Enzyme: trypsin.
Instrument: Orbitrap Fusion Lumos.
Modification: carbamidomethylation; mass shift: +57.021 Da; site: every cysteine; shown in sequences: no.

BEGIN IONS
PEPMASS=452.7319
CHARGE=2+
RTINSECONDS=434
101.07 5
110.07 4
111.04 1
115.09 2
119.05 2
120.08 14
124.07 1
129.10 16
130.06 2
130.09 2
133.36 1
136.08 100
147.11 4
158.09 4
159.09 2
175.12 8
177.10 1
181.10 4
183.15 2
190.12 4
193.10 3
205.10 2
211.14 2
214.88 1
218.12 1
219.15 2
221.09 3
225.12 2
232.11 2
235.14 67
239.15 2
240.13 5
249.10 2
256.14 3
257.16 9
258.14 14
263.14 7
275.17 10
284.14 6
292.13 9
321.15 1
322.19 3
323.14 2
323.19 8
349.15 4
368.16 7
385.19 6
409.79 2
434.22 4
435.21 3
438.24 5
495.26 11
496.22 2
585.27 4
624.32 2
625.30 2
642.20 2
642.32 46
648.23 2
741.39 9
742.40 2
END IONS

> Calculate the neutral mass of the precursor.
The m/z less the proton mass (1.00728), all multiplied by 2, is 903.449 Da.

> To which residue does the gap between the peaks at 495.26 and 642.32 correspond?
Delta = 147.06; match: phenylalanine (F) (residue mass 147.07).

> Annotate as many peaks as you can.
imm(Y) = 136.08, a2 = 235.14, y5 = 642.32, y1-H2O = 129.10, y2-NH3 = 258.14, imm(F) = 120.08, y4 = 495.26, y2 = 275.17, y6 = 741.39, int YQ = 292.13, y2-H2O = 257.16, int FGY = 368.16, b2 = 263.14, y3 = 438.24, imm(Q) = 101.07, y1 = 147.11, int GYQ = 349.15, int GY-CO = 193.10, int GY = 221.09, y5-NH3 = 625.30, y1-NH3 = 130.09, int FGYQ = 496.22, int FG = 205.10, int FG-CO = 177.10

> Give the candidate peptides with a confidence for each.
YVFGYQK (0.99)